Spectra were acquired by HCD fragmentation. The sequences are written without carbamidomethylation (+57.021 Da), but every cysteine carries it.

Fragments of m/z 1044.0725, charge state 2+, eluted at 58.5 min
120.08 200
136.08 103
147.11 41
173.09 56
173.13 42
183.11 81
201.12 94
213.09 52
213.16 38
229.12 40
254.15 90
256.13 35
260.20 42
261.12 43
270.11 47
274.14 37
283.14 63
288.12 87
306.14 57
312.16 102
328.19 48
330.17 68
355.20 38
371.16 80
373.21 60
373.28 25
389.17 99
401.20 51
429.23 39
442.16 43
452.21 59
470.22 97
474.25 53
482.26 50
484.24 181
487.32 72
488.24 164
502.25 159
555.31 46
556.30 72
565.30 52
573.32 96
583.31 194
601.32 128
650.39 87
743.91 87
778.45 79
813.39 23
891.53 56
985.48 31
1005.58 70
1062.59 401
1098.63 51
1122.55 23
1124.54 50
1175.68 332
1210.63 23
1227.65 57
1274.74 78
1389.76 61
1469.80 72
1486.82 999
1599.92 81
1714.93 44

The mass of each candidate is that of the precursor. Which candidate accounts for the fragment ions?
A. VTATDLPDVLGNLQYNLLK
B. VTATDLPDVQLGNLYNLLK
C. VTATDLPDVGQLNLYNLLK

Answer: A

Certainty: 0.99
Fragment assignments: 147.11 [y(1)]; 260.20 [y(2)]; 373.28 [y(3)]; 487.32 [y(4)]; 650.39 [y(5)]; 778.45 [y(6)]; 891.53 [y(7)]; 1005.58 [y(8)]; 1062.59 [y(9)]; 1175.68 [y(10)]; 1274.74 [y(11)]; 1389.76 [y(12)]; 1486.82 [y(13)]; 743.91 [y(13)++]; 1599.92 [y(14)]; 1714.93 [y(15)]; 201.12 [b(2)]; 373.21 [b(4)]; 488.24 [b(5)]; 601.32 [b(6)]; 813.39 [b(8)]; 1469.80 [y(13)-NH3]; 183.11 [b(2)-H2O]; 254.15 [b(3)-H2O]; 355.20 [b(4)-H2O]; 470.22 [b(5)-H2O]; 583.31 [b(6)-H2O]; 173.13 [a(2)]; 573.32 [a(6)]; 173.09 [int TA]; 213.09 [int PD]; 213.16 [int VL]; 229.12 [int DL]; 256.13 [int TAT-H2O]; 270.11 [int ATD-H2O]; 274.14 [int TAT]; 288.12 [int ATD]; 312.16 [int PDV]; 328.19 [int DVL]; 330.17 [int TDL]; 389.17 [int TATD]; 401.20 [int ATDL]; 482.26 [int PDVLG]; 136.08 [Y immonium]